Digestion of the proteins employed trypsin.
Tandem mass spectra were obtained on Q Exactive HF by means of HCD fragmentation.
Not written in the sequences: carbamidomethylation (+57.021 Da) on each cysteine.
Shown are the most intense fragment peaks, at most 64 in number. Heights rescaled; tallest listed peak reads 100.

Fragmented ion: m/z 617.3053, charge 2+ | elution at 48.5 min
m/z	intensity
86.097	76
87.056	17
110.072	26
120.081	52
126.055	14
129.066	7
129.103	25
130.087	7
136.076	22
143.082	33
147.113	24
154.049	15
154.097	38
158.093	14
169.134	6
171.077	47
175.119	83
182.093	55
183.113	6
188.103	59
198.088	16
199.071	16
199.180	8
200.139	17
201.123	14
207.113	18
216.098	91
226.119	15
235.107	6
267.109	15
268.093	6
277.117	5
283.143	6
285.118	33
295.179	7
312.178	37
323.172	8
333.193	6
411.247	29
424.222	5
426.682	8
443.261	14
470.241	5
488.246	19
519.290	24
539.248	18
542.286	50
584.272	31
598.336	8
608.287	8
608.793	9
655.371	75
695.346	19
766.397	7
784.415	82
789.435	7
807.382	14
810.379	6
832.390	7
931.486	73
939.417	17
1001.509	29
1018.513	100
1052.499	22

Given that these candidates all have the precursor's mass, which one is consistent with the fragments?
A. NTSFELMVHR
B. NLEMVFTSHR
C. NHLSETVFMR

Option A.

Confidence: firm
Matched peaks:
- 175.119: y1
- 312.178: y2
- 411.247: y3
- 542.286: y4
- 655.371: y5
- 784.415: y6
- 931.486: y7
- 1018.513: y8
- 216.098: b2
- 158.093: y1-NH3
- 766.397: y6-H2O
- 198.088: b2-H2O
- 199.071: b2-NH3
- 285.118: b3-H2O
- 87.056: a1
- 188.103: a2
- 608.793: parent-NH3 2+
- 207.113: internal-SF-CO
- 235.107: internal-SF
- 277.117: internal-FE
- 86.097: L/I immonium
- 110.072: H immonium
- 120.081: F immonium